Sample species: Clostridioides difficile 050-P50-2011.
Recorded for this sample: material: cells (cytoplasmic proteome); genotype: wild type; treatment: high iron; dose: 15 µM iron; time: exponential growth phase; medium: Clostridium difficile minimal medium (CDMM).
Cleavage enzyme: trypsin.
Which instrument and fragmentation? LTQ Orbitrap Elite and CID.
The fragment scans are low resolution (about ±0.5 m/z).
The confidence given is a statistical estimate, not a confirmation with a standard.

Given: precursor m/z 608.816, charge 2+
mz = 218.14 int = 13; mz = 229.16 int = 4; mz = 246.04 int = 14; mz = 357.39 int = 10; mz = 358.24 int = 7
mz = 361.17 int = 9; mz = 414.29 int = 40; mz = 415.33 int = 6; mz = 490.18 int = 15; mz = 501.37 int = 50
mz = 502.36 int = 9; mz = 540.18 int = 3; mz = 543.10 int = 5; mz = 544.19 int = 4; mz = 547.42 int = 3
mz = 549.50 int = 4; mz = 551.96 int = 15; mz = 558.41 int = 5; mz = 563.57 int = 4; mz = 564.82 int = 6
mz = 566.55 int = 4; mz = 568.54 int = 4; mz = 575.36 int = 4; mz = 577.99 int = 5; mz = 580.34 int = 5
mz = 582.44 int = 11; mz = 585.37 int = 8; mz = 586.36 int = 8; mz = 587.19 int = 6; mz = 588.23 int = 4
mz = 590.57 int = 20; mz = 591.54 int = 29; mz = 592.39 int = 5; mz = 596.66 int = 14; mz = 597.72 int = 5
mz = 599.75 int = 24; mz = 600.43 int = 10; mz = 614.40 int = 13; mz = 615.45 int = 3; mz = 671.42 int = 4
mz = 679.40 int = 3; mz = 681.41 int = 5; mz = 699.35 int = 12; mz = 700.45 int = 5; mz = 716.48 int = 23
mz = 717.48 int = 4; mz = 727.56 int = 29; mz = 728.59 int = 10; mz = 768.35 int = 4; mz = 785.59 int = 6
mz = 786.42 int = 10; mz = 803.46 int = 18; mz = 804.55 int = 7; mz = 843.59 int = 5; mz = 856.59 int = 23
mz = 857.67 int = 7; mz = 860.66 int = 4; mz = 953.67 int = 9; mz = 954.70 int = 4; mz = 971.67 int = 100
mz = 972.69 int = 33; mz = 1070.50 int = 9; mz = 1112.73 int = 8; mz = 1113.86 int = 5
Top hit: NMDELLSGPLK (confidence 99%)
Calculated monoisotopic mass: 1215.6169 Da | Bonds covered: 9 of 10 | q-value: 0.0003 | Measured neutral mass: 1215.617 Da | Order not fixed by the main ion series: P9-L10
Assignments:
971.67 y9
501.37 y5
414.29 y4
972.69 y9 iso1
727.56 y7
599.75 p-H2O 2+
716.48 b6
856.59 y8
803.46 b7
551.96 y10 2+
490.18 b4
246.04 b2
218.14 a2
614.40 y6
699.35 b6-NH3
786.42 b7-NH3
728.59 y7 iso1
357.39 y3
953.67 y9-H2O
502.36 y5 iso1
1070.50 b10
361.17 b3
585.37 b5-H2O
804.55 b7 iso1
857.67 y8 iso1
415.33 y4 iso1
700.45 b6-NH3 iso1
575.36 a5
717.48 b6 iso1
229.16 b2-NH3
615.45 y6 iso1